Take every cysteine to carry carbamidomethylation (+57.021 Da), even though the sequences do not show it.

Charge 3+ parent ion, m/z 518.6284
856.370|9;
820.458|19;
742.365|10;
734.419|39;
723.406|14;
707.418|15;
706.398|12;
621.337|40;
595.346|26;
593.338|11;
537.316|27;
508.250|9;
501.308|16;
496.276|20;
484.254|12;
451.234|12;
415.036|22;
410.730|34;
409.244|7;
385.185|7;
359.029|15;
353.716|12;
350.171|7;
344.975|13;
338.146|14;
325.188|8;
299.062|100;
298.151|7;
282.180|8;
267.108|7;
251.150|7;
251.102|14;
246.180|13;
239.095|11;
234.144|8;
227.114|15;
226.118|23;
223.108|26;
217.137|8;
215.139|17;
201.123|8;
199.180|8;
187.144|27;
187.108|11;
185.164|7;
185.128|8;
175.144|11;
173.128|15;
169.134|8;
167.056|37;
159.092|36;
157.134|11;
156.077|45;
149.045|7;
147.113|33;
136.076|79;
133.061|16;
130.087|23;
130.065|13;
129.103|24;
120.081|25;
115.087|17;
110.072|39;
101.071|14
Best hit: IAEHLGLPQVSYVK
Estimated confidence: 0.99
Close rivals: -
Calculated monoisotopic mass: 1552.8613 Da
Mass error: +1.3 ppm
Share of listed intensity explained: 43%
Bonds covered: 10 of 13
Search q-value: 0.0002
Observed mass: 1552.863 Da
Termini: one end was not made by the enzyme
Order taken from the database: I1-A2, E3-H4, L5-G6
Interpreted peaks: immonium Y (136.076), b6 (621.337), immonium H (110.072), b7 (734.419), y7^2 (410.730), y1 (147.113), y5 (595.346), y1-18 (129.103), b4^2 (226.118), y1-17 (130.087), y4 (496.276), y7 (820.458), immonium Q (101.071), int(AEH) (338.146), y6 (723.406), y2 (246.180), b4 (451.234), a6 (593.338), a2 (157.134), int(PQV) (325.188), b2 (185.128), y3 (409.244), int(VSY) (350.171)

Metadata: enzyme=trypsin. MS2 spectra: HCD, acquired on Q Exactive HF.